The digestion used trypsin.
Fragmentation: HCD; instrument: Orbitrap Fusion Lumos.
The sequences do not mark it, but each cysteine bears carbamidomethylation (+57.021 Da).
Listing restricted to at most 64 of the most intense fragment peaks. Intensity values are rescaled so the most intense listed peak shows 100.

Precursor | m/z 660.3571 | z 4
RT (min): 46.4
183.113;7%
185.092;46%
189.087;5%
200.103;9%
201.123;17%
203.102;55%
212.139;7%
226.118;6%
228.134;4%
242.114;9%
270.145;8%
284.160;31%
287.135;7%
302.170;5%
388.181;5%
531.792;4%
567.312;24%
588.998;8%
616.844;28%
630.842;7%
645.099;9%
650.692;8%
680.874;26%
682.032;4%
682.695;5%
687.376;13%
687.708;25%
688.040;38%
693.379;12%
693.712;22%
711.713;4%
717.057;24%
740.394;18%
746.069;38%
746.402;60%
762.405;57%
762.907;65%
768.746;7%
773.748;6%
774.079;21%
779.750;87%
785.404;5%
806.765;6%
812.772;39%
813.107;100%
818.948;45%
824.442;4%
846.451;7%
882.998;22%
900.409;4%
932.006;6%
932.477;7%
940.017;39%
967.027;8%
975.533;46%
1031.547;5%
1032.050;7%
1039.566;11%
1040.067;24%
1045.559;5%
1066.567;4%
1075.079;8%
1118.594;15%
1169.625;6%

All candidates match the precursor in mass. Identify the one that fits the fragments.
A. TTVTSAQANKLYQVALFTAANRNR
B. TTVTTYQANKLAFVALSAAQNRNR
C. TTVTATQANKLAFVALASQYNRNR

TTVTSAQANKLYQVALFTAANRNR, listed as A.

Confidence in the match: 99%
What each peak is: 183.113 internal TV-H2O, 185.092 b2-H2O+, 189.087 internal TS, 200.103 internal AQ, 201.123 internal TV, 203.102 b2+, 228.134 internal QV, 284.160 b3-H2O+, 287.135 internal SAQ, 302.170 b3+, 388.181 internal TSAQ, 531.792 y9++, 567.312 y10++, 588.998 y15+++, 616.844 y11++, 650.692 y17+++, 680.874 y12++, 693.379 y18+++, 693.712 y18+++ isotope, 717.057 y19+++, 746.069 y20+++, 746.402 y20+++ isotope, 762.405 y13++, 762.907 y13++ isotope, 779.750 y21+++, 785.404 y7-NH3+, 812.772 y22+++, 813.107 y22+++ isotope, 818.948 y14++, 846.451 y23+++, 882.998 y15++, 940.017 y16++, 967.027 y17-NH3++, 975.533 y17++, 1031.547 b20-H2O++, 1032.050 b20-NH3++, 1039.566 y18++, 1040.067 y18++ isotope, 1045.559 y9-NH3+, 1066.567 y19-NH3++, 1075.079 y19++, 1118.594 y20++